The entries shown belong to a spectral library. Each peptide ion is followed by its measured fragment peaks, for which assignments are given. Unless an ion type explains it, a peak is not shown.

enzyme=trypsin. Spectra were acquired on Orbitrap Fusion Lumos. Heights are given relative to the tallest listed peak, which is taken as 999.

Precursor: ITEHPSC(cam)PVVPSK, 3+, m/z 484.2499
pico m/z 331.1976, int. 999 "y3"
pico m/z 970.4996, int. 534 "y9"
pico m/z 368.1566, int. 257 "internal TEH"
pico m/z 640.3102, int. 242 "internal PSC(cam)PVV"
pico m/z 430.2653, int. 228 "y4"
pico m/z 147.1125, int. 199 "y1"
pico m/z 626.3845, int. 197 "y6"
pico m/z 234.1447, int. 170 "y2"
pico m/z 825.3558, int. 156 "b7"
pico m/z 1107.5620, int. 155 "y10"
pico m/z 1337.6547, int. 148 "y12"
pico m/z 313.1858, int. 132 "y3-H2O"
pico m/z 130.0862, int. 120 "y1-NH3"
pico m/z 541.2444, int. 113 "internal PSC(cam)PV"
pico m/z 187.1441, int. 109 "a2"
pico m/z 345.1227, int. 87 "internal PSC(cam)"
pico m/z 197.1280, int. 74 "b2-H2O"
pico m/z 1089.5406, int. 63 "y10-H2O"
pico m/z 481.2374, int. 62 "b4"
pico m/z 313.6971, int. 60 "y6(2+)"
pico m/z 327.1116, int. 59 "internal PSC(cam)-H2O"
pico m/z 786.4126, int. 57 "y7"
pico m/z 216.1348, int. 56 "y2-H2O"
Assignment confidence: 0.99

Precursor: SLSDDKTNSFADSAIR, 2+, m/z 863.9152
pico m/z 1081.5132, int. 999 "y10"
pico m/z 980.4709, int. 674 "y9"
pico m/z 446.2708, int. 593 "y4"
pico m/z 173.1281, int. 419 "a2"
pico m/z 866.4283, int. 276 "y8"
pico m/z 175.1189, int. 266 "y1"
pico m/z 201.1229, int. 201 "b2"
pico m/z 1526.7009, int. 196 "y14"
pico m/z 632.3364, int. 192 "y6"
pico m/z 779.4019, int. 158 "y7"
pico m/z 1209.6195, int. 153 "y11"
pico m/z 1324.6511, int. 135 "y12"
pico m/z 244.1302, int. 109 "internal DK"
pico m/z 963.4528, int. 106 "y9-NH3"
pico m/z 763.8542, int. 82 "y14(2+)"
pico m/z 318.0941, int. 79 "internal SDD"
Assignment confidence: 0.99